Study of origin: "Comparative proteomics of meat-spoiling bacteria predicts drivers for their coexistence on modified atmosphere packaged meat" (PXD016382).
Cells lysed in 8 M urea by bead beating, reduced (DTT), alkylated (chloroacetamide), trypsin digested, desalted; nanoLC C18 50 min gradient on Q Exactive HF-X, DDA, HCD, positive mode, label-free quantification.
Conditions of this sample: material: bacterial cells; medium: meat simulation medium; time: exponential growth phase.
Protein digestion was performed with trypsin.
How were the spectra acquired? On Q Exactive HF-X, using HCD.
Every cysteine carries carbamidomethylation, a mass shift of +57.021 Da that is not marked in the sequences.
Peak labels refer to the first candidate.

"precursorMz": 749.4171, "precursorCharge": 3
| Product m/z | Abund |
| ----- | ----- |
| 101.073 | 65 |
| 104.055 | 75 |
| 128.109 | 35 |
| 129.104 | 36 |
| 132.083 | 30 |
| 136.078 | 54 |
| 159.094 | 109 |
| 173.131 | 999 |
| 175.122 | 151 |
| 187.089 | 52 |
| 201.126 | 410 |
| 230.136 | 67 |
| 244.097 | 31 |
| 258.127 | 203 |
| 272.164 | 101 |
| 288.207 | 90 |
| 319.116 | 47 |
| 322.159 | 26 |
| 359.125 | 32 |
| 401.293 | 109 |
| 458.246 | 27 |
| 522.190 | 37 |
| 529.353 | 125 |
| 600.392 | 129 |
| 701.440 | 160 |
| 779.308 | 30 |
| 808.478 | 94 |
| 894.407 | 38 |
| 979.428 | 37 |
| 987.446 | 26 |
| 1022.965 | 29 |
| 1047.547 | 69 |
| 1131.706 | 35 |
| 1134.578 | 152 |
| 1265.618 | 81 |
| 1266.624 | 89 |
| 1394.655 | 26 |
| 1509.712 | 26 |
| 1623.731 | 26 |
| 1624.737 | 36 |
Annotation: 808.478 is y7; 1131.706 is y10; 104.055 is immonium M
Candidate peptides:
#1 TPMISLAEGNTPLIPLHNLSK | 60%
Precursor neutral mass: 2245.229 Da